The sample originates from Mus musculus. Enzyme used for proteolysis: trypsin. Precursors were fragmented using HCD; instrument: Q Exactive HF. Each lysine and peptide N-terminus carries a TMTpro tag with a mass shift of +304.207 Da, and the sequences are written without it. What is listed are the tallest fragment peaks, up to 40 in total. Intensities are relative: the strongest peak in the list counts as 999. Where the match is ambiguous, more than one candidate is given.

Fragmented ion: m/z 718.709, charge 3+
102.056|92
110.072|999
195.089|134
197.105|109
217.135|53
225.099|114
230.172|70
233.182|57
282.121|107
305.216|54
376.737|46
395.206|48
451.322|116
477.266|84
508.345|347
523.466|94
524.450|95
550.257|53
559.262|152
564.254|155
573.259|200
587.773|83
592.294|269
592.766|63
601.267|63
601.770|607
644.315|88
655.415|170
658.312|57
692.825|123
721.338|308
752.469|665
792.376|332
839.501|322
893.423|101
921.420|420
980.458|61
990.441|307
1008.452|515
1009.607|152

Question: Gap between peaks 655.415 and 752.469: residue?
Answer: The distance between the peaks is 97.054, which fits the residue mass of proline (P), 97.053.

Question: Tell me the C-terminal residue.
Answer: K = lysine.

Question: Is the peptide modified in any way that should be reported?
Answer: Modifications to report: none.

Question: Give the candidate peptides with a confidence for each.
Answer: GDDEAESHGLSPFGK
Estimated probability: 0.99
Other possibilities: none

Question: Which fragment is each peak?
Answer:
mz,ion
110.072,Imm-H
752.469,y4
601.770,b9^2
1008.452,b7
921.420,b6
508.345,y2
792.376,b5
839.501,y5
721.338,b4
990.441,b7-18
592.294,b3
573.259,b8^2
655.415,y3
564.254,b8-18^2
1009.607,y7
195.089,int. HG
692.825,b11-18^2
451.322,y1
225.099,int. SH
197.105,int. SH-28
282.121,int. SHG
893.423,a6
102.056,Imm-E
477.266,b2
592.766,b9-18^2
980.458,a7
658.312,b10^2
305.216,tag ion
395.206,int. SHGL
376.737,y4^2

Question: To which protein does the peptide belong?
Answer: Dipeptidase 1 (Dpep1, P31428), residues 183 to 197.

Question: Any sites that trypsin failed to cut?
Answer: Zero missed sites.

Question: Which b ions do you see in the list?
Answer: b2, b3, b4, b5, b6, b7, b8, b9 and b10.

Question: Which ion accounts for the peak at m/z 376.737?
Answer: Ion: y4^2. m/z: 376.737. Corresponds to the last 4 residues (PFGK), charge 2+.